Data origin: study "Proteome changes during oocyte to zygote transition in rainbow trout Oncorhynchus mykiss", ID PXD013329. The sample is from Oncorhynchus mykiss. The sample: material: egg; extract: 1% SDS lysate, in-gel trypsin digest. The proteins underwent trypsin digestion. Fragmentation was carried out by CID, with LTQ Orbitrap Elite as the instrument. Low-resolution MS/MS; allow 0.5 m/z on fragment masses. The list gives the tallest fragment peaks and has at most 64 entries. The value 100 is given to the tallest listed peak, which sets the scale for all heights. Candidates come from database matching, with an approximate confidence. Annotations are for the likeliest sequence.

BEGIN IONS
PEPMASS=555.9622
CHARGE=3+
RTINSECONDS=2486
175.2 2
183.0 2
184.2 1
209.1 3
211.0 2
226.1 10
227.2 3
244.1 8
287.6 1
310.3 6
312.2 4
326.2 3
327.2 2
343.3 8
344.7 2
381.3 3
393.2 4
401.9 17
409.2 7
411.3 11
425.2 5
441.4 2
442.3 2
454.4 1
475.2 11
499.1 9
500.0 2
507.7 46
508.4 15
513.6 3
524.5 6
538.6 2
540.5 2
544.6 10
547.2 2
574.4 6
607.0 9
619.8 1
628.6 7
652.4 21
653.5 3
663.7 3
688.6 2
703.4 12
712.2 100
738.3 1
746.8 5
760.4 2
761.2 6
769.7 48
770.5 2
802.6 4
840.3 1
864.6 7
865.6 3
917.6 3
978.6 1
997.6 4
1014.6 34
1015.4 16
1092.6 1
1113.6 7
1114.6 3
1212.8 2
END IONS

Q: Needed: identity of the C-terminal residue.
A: R, arginine.

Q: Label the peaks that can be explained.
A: 175.2 is y1 +R; 312.2 is y2 +H; 411.3 is y3 +V; 574.4 is y4 +Y; 344.7 is y5++ +N; 802.6 is y6 +N; 401.9 is y6++; 917.6 is y7 +D; 1014.6 is y8 +P; 507.7 is y8++; 1113.6 is y9 +V; 607.0 is y10++ +V; 663.7 is y11++ +I; 712.2 is y12++ +P; 475.2 is y12+++; 769.7 is y13++ +D; 244.1 is b2 +KD; 652.4 is b6; 864.6 is b8 +PD; 978.6 is b9 +N; 1092.6 is b10 +N; 628.6 is b11++ +Y; 760.4 is y13-H2O++; 226.1 is b2-H2O; 499.1 is y8-H2O++ or y8-NH3++; 703.4 is y12-NH3++ or y12-H2O++; 653.5 is b6 M+1; 865.6 is b8 M+1; 1015.4 is y8 M+1; 1114.6 is y9 M+1

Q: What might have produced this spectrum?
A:
- KDPIVVPDNNYVHR, probability 0.99

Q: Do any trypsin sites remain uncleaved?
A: Yes, 1; the enzyme did not cut after K1.

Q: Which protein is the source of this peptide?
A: Phosvitin (A0A8K9UXD9), residues 262 to 275; it is shared, with other genes numbering 9.

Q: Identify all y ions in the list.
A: y1, y2, y3, y4, y5, y6, y7, y8, y9, y10, y11, y12 and y13.

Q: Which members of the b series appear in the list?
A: b2, b6, b8, b9, b10 and b11.